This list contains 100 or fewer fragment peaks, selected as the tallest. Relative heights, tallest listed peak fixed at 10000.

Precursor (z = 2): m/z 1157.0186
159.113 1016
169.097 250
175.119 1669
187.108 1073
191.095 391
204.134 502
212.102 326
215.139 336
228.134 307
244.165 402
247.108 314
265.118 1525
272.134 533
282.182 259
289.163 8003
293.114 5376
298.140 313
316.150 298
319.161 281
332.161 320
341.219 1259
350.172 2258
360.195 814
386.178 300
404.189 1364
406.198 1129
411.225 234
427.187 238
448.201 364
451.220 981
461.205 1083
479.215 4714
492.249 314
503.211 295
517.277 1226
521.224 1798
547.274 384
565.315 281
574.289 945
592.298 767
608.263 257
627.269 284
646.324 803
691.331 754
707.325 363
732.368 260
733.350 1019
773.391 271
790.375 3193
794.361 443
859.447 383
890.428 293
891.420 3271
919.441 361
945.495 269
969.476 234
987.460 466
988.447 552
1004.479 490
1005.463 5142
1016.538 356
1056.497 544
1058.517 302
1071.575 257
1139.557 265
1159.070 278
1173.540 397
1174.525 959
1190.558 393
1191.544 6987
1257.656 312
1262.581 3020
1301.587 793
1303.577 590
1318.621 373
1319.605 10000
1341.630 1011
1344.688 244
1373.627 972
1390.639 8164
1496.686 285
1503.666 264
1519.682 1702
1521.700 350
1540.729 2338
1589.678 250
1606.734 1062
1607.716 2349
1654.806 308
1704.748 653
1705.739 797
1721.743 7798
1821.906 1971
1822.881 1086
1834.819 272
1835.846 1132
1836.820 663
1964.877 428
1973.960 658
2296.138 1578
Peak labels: 175.119 y1 +R | 289.163 y2 +N | 404.189 y3 +N(deam) | 517.277 y4 +L | 646.324 y5 +E | 733.350 y6 +S | 790.375 y7 +G | 891.420 y8 +T | 1005.463 y9 +N | 1191.544 y10 +W | 1262.581 y11 +A | 1319.605 y12 +G | 1390.639 y13 +A | 1519.682 y14 +E | 1721.743 y16 +DS | 1834.819 y17 +I | 187.108 b2 +SV | 350.172 b3 +Y | 479.215 b4 +E | 592.298 b5 +I | 707.325 b6 +D | 794.361 b7 +S | 272.134 y2-NH3 | 386.178 y3-H2O | 987.460 y9-H2O | 1173.540 y10-H2O | 1174.525 y10-NH3 | 1301.587 y12-H2O | 1589.678 y15-NH3 | 169.097 b2-H2O | 332.161 b3-H2O | 461.205 b4-H2O | 574.289 b5-H2O | 159.113 a2 | 451.220 a4 | 265.118 int YE-CO | 293.114 int YE | 298.140 int IDS-H2O | 316.150 int IDS | 406.198 int YEI | 521.224 int YEID
Top candidate: SVYEIDSEAGAWNTGSELN(deam)NR
Estimated probability: 99%
Monoisotopic mass: 2312.0193 Da
Precursor mass error: +1.4 ppm
Explained intensity: 73%
Cleavages seen: 19 of 20
Protein: Glutamine synthetase (glnA3, A0ABY3Z7X3)
Residues: 147-167
Species: Streptomyces rimosus
Precursor neutral mass: 2312.023 Da
Stretches of unproven order: S1-V2

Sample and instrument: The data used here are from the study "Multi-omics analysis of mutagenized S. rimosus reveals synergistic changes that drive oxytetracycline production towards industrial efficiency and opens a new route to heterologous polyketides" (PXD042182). Material from Streptomyces rimosus subsp. rimosus was analysed. Experimental condition: material: cells. The peptides result from digestion with trypsin. Acquisition was done on Q Exactive HF. The peak lists were processed by MaxQuant, which moves fragments of known charge to their 1+ m/z.